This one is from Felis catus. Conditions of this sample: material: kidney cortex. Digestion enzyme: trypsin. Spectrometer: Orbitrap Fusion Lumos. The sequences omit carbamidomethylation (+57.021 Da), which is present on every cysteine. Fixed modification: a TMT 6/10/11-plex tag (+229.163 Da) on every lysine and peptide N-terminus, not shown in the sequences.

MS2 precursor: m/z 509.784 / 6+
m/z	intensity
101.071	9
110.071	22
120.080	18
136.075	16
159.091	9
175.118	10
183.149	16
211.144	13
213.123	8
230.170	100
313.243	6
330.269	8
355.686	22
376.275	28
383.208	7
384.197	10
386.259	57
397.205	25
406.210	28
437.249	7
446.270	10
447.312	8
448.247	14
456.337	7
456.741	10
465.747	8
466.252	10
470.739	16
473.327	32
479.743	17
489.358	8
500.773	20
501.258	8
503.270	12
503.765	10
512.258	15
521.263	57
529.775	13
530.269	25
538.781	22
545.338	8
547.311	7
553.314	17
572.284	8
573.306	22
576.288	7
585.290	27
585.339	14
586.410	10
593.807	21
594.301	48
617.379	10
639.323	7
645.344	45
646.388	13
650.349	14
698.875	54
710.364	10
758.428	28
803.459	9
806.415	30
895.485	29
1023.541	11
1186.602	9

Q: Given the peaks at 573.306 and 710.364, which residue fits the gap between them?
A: The distance between the peaks is 137.058, which fits the residue mass of histidine (H), 137.059.

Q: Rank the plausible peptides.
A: DVEHTFTQIKPLYQHLHAYVR
Estimated probability: 0.99

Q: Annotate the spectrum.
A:
- y1, 175.12
- y3, 437.25
- y5, 645.34
- y6, 758.43
- y7, 895.49
- y7++, 448.25
- y8, 1023.54
- y9, 1186.60
- y9++, 593.81
- y10++, 650.35
- y11++, 698.88
- y11+++, 466.25
- y12+++, 585.34
- b3, 573.31
- b4, 710.36
- b4++, 355.69
- b5++, 406.21
- b6++, 479.74
- b7++, 530.27
- b8++, 594.30
- b10+++, 553.31
- y8-NH3++, 503.77
- b5-H2O++, 397.21
- b6-H2O++, 470.74
- b7-H2O++, 521.26
- b8-H2O++, 585.29
- int PL-CO, 183.15
- int PL, 211.14
- int PLYQH, 639.32
- immonium Q, 101.07
- immonium H, 110.07
- immonium F, 120.08
- immonium Y, 136.08
- cleaved tag, 230.17

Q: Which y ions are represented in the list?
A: y1, y3, y5, y6, y7, y8, y9, y10, y11 and y12.

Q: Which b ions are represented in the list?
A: b3, b4, b5, b6, b7, b8 and b10.